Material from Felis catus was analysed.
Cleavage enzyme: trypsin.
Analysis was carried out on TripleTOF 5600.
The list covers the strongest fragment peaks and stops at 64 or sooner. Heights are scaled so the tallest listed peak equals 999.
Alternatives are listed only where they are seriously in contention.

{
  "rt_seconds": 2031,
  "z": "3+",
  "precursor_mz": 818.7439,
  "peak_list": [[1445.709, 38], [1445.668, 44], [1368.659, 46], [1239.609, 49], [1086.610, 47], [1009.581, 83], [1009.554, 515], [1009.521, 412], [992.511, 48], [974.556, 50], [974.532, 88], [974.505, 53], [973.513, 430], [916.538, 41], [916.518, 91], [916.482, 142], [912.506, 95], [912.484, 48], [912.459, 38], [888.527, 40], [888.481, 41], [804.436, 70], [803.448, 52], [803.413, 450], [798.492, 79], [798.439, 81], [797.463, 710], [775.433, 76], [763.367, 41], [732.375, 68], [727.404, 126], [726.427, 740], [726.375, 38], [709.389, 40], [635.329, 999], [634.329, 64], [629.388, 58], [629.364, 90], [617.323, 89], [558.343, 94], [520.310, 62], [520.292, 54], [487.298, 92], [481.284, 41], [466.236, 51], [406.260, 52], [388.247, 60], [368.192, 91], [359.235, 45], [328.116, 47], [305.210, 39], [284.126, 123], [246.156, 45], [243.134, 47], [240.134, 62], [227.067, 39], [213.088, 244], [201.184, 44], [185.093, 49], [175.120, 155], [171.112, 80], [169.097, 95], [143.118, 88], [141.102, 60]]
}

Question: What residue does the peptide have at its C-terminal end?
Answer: That is arginine (R).

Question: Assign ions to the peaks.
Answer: {"y1": 175.120, "y2": 246.156, "y3": 359.235, "y4": 487.298, "y5": 558.343, "y6": 629.364, "y7": 726.427, "y8": 797.463, "y9": 912.484, "y10": 1009.554, "y12": 1239.609, "y13": 1368.659, "b1": 406.260, "b2": 520.310, "b3": 635.329, "b4": 732.375, "b5": 803.413, "b6": 916.518, "b7": 973.513, "b8": 1086.610, "b11": 1445.709, "y7-NH3": 709.389, "y10-NH3": 992.511, "b3-H2O": 617.323, "internal PA-CO": 141.102, "internal LG-CO": 143.118, "internal PA": 169.097, "internal LG": 171.112, "internal DP-CO": 185.093, "internal DP": 213.088, "internal APA": 240.134, "internal LE": 243.134, "internal DPA": 284.126, "internal DDP": 328.116, "internal PAAQ": 368.192, "whole tag": 305.210}

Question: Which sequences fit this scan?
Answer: (itraq8)-TNDPALGLEDDPDAPAAQLAR
Probability correct: 0.99

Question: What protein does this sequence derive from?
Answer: Proprotein convertase subtilisin/kexin type 1 inhibitor (PCSK1N, A0ABI7W3X6), residues 187 to 207.